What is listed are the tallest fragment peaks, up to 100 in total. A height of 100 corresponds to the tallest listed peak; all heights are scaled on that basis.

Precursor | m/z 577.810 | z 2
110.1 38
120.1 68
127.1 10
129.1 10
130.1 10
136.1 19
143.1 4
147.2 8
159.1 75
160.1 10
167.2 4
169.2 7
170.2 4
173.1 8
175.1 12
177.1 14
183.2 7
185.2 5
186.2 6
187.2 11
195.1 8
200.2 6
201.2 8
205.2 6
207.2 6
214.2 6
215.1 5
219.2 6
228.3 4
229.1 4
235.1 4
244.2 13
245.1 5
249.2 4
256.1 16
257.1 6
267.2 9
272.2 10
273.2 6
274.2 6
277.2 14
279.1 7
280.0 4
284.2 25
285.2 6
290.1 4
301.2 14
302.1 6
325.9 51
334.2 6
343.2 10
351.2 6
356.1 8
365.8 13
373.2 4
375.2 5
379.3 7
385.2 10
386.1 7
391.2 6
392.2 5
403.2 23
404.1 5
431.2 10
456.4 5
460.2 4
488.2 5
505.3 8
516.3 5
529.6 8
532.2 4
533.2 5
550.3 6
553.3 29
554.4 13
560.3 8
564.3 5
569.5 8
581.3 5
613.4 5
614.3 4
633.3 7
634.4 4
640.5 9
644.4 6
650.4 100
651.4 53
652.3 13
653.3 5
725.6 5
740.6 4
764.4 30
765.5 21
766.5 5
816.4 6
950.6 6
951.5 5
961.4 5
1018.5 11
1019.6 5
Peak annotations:
- 175.1: y_1 +R
- 272.2: y_2 +P
- 343.2: y_3 +A
- 456.4: y_4 +L
- 553.3: y_5 +P
- 277.2: y_5^2
- 650.4: y_6 +P
- 325.9: y_6^2
- 764.4: y_7 +N
- 950.6: y_8 +W
- 205.2: b_2 +GF
- 391.2: b_3 +W
- 505.3: b_4 +N
- 633.3: y_6-NH3
- 187.2: b_2-H2O
- 373.2: b_3-H2O
- 488.2: b_4-NH3
- 177.1: a_2
- 120.1: imm(F)
- 159.1: imm(W)
- 554.4: y_5 isotope
- 651.4: y_6 isotope
Peptide: GFWNPPLAPR [near certain, 99%]
Molecular formula: C56H79N15O12 | Monoisotopic mass: 1153.6033 Da | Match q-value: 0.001 | Stretches of unproven order: G1-F2

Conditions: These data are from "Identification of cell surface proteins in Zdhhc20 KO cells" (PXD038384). Species sampled: Mus musculus. ZDHHC20, a palmitoyl transferase found in an shRNA screen to promote the metastatic outgrowth of pancreatic cancer cells, was knocked out by CRISPR/Cas9 in mouse pancreatic cancer cells. The cell surface proteome of the knockout cells was compared with that of the parental cells. Sample details: material: pancreatic cancer cells; genotype: wild type (parental); extract: cell surface biotinylation enrichment. Proteins were digested with trypsin. For these measurements the instrument was Orbitrap Fusion Lumos and fragmentation was done by HCD. Fragment tolerance: 0.5 m/z.